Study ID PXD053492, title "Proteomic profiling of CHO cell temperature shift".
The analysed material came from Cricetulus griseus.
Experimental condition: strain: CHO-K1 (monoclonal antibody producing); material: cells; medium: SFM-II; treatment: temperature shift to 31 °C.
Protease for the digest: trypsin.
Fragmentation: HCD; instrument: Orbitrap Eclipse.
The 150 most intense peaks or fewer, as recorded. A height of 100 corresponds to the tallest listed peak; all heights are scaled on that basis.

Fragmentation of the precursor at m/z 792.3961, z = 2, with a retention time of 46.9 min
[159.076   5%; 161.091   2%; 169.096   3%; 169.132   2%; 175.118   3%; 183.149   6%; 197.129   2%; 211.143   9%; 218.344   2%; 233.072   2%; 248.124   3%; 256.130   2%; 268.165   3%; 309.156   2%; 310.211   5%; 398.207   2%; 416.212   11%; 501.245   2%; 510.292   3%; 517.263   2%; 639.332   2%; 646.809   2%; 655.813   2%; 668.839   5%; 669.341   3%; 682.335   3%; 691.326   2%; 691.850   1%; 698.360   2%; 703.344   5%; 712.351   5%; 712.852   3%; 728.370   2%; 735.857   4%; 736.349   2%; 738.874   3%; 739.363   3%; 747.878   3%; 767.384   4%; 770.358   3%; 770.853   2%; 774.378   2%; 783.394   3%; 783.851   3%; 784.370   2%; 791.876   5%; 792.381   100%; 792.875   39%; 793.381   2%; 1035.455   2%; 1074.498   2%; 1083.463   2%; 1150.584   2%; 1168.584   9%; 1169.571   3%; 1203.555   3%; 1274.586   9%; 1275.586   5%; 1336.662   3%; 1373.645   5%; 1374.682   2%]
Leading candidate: LPVAEEQKGDTPASAA
How sure: very strong
Other contenders: -
Modified residues: none
Molecular formula: C67H110N18O26
Calculated monoisotopic mass: 1582.7839 Da
Intensity explained: 42%
Bonds covered: 12 of 15
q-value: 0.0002
Specificity: one end was not made by the enzyme
Order taken from the database: K8-D10, P12-A13
Peak assignments:
- internal AS, 159.08
- y2+, 161.09
- internal PA, 169.10
- internal PV-CO, 169.13
- a2+, 183.15
- internal PV, 197.13
- b2+, 211.14
- y3+, 248.12
- internal PAS, 256.13
- internal PVA, 268.17
- b3+, 310.21
- y5-H2O+, 398.21
- y5+, 416.21
- b5+, 510.29
- y6+, 517.26
- b6+, 639.33
- b13++, 668.84
- b13++ iso1, 669.34
- b14-H2O++, 703.34
- b14++, 712.35
- b14++ iso1, 712.85
- y15++, 735.86
- b15-H2O++, 738.87
- b15-NH3++, 739.36
- b15++, 747.88
- b7+, 767.38
- p-H2O++, 783.39
- y11+, 1074.50
- b11-H2O+, 1150.58
- b11+, 1168.58
- y12+, 1203.56
- y13+, 1274.59
- y13+ iso1, 1275.59
- b13+, 1336.66
- y14+, 1373.65